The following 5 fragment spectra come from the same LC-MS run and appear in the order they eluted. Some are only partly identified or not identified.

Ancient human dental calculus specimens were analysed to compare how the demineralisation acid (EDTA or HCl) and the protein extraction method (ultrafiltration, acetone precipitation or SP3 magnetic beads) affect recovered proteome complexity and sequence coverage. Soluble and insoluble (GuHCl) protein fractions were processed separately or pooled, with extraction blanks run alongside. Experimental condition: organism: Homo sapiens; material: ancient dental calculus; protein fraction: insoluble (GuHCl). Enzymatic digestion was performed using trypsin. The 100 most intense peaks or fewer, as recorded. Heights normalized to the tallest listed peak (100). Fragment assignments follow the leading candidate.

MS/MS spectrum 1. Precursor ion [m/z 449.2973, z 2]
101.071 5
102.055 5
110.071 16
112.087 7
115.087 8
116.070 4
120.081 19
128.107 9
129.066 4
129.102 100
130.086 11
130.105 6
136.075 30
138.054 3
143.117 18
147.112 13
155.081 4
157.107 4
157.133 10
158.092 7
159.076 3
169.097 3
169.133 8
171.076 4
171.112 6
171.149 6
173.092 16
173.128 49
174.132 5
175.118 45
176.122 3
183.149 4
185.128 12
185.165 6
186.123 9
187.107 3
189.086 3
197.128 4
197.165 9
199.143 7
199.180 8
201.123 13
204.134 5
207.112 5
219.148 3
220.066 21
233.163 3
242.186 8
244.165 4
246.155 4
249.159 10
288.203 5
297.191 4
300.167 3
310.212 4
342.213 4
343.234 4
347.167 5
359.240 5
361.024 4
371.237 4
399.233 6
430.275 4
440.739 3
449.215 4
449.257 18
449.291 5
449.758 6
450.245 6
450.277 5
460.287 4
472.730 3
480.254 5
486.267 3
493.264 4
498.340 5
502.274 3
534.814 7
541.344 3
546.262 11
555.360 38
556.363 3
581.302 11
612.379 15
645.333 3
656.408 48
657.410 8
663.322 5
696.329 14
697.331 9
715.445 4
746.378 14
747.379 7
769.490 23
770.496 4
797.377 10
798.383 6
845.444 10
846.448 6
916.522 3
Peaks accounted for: y1 +R (175.12), y2 +A (246.16), y3 +L (359.24), y5 +PV (555.36), y6 +T (656.41), y7 +I (769.49), b2 +KI (242.19), b3 +T (343.23), y1-H2O (157.11), y1-NH3 (158.09), y3-NH3 (342.21), internal-PVL (310.21), imm R-NH3 (112.09), y1 M+1 (176.12), y5 M+1 (556.36), y6 M+1 (657.41), y7 M+1 (770.50)
Peptide matches:
1) KITPVLAR 0.90

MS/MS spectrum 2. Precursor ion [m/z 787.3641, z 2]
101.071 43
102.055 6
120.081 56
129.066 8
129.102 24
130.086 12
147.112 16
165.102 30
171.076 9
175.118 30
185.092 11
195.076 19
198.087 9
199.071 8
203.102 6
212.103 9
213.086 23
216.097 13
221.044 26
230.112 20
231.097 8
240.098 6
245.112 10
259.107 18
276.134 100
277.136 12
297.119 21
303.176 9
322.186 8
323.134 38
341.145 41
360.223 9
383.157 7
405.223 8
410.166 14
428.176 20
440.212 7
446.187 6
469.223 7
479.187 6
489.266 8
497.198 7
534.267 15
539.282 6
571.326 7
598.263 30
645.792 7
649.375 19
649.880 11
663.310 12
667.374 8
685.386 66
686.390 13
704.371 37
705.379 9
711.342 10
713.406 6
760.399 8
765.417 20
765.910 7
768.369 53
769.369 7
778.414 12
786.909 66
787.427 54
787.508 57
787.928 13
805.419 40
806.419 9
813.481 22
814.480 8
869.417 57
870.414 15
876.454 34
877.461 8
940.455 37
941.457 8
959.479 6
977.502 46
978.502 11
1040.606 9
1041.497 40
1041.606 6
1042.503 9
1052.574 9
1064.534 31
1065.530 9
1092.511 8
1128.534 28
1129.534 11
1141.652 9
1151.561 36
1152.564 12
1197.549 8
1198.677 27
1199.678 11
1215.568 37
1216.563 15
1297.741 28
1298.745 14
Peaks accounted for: y1 +R (175.12), y2 +F (322.19), y3 +M[Oxidation] (469.22), y4 +E (598.26), y5 +I (711.34), y6 +G (768.37), y7 +T (869.42), y8 +A (940.46), y9 +T (1041.50), y10 +S (1128.53), b4 (446.19), y3-CH4SO (405.22), y4-CH4SO (534.27), y6-CH4SO (704.37), y7-CH4SO (805.42), y8-CH4SO (876.45), y9-CH4SO (977.50), y10-CH4SO (1064.53), b2-H2O (199.07), b4-H2O (428.18), internal-ATG-H2O (212.10), internal-ATG (230.11), imm Q (101.07), imm E (102.06), imm F (120.08), y6-CH4SO M+1 (705.38), y6 M+1 (769.37), y7-CH4SO M+1 (806.42), y7 M+1 (870.41), y8-CH4SO M+1 (877.46), y8 M+1 (941.46), y9-CH4SO M+1 (978.50), y9 M+1 (1042.50), y10-CH4SO M+1 (1065.53), y10 M+1 (1129.53)
Peptide matches:
1) DTQTSTATGIEM[Oxidation]FR 0.99

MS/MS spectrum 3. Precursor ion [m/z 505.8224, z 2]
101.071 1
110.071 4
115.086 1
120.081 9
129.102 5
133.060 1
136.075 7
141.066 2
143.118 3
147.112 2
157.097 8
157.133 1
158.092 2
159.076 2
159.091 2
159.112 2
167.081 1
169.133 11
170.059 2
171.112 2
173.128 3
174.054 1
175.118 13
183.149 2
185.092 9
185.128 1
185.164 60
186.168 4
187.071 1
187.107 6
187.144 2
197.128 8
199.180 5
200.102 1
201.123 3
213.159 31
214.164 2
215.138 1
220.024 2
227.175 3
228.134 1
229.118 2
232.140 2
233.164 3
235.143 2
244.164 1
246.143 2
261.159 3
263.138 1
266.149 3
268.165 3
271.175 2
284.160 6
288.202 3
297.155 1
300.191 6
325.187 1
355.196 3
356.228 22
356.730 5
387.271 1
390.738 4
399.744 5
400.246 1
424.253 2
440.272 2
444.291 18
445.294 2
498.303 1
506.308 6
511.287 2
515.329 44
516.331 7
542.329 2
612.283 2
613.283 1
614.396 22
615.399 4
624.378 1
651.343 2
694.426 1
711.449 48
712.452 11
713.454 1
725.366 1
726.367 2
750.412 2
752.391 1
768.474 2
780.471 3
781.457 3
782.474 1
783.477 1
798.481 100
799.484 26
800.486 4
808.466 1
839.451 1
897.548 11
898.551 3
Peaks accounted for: y1 +R (175.12), y2 +L (288.20), y3 +V (387.27), y4 +G (444.29), y5 +A (515.33), y6 +V (614.40), y7 +P (711.45), y7²⁺ (356.23), y8 +S (798.48), y8²⁺ (399.74), y9 +V (897.55), b2 +IV (213.16), b3 +S (300.19), y1-NH3 (158.09), y2-NH3 (271.18), y5-NH3 (498.30), y7-NH3 (694.43), y8-H2O (780.47), y8-NH3 (781.46), y8-H2O²⁺ (390.74), y9-H2O²⁺ (440.27), a2 (185.16), internal-GV-CO (129.10), internal-VA-CO (143.12), internal-GV (157.10), internal-VS-CO (159.11), internal-SP-H2O (167.08), internal-PV-CO (169.13), internal-VA (171.11), internal-SP (185.09), internal-VS (187.11), internal-PV (197.13), internal-VAG (228.13), internal-VSP-H2O (266.15), internal-PVA (268.17), internal-VSP (284.16), internal-PVAG (325.19), internal-SPVA (355.20), internal-PVAGV (424.25), a2 M+1 (186.17), b2 M+1 (214.16), y7²⁺ M+1 (356.73), y8²⁺ M+1 (400.25), y4 M+1 (445.29), y5 M+1 (516.33), y6 M+1 (615.40), y7 M+1 (712.45), y7 M+2 (713.45), y8 M+1 (799.48), y8 M+2 (800.49), y9 M+1 (898.55)
Peptide matches:
1) IVSPVAGVLR 0.99

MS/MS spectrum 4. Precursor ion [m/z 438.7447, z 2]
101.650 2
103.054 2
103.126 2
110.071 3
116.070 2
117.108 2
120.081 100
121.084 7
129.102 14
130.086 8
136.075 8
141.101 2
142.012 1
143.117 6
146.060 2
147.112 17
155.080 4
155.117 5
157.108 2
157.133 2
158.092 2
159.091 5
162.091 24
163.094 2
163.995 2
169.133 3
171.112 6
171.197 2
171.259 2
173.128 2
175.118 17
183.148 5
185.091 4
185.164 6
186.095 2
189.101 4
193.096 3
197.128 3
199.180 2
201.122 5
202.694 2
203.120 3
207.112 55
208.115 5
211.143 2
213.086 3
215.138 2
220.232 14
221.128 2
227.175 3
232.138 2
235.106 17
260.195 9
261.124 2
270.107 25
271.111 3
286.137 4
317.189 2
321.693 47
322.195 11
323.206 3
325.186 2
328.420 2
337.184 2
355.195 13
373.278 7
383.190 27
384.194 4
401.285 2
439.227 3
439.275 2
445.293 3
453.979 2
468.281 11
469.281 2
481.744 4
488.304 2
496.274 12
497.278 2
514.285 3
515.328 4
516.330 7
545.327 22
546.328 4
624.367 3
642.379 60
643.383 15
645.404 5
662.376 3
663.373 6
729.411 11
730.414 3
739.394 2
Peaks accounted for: y1 +K (147.11), y2 +L (260.20), y3 +L (373.28), y4 +D (488.30), y5 +G (545.33), y6 +P (642.38), y6²⁺ (321.69), y7 +S (729.41), b2 +FS (235.11), y1-H2O (129.10), y1-NH3 (130.09), y6-H2O (624.37), a2 (207.11), internal-PG (155.08), internal-SP (185.09), internal-LL-CO (199.18), internal-LL (227.18), internal-PGD (270.11), internal-GDL (286.14), internal-PGDL (383.19), internal-PGDLL (496.27), imm F (120.08), imm F M+1 (121.08), a2 M+1 (208.12), internal-PGD M+1 (271.11), y6²⁺ M+1 (322.20), internal-PGDL M+1 (384.19), internal-PGDLL M+1 (497.28), y5 M+1 (546.33), y6 M+1 (643.38), y7 M+1 (730.41)
Peptide matches:
1) FSPGDLLK 0.98

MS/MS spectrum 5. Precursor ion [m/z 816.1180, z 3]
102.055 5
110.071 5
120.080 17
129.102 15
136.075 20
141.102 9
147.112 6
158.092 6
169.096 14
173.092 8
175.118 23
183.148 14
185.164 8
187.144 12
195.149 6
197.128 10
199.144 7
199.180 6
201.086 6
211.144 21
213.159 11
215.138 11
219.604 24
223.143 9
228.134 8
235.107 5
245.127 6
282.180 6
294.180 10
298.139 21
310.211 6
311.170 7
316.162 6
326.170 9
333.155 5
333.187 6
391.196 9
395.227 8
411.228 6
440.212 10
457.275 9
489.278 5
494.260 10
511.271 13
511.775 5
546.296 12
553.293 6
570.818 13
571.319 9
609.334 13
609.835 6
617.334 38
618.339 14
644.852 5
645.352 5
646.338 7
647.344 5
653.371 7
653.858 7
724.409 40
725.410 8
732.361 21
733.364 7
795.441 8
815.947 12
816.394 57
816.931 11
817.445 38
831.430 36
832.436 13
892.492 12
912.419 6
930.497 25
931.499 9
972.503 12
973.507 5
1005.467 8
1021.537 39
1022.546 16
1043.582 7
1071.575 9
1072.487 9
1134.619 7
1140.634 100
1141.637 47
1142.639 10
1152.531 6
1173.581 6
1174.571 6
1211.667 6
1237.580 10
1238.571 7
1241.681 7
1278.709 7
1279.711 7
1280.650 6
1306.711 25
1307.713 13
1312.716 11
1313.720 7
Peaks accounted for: no assignments
Peptide matches: unidentified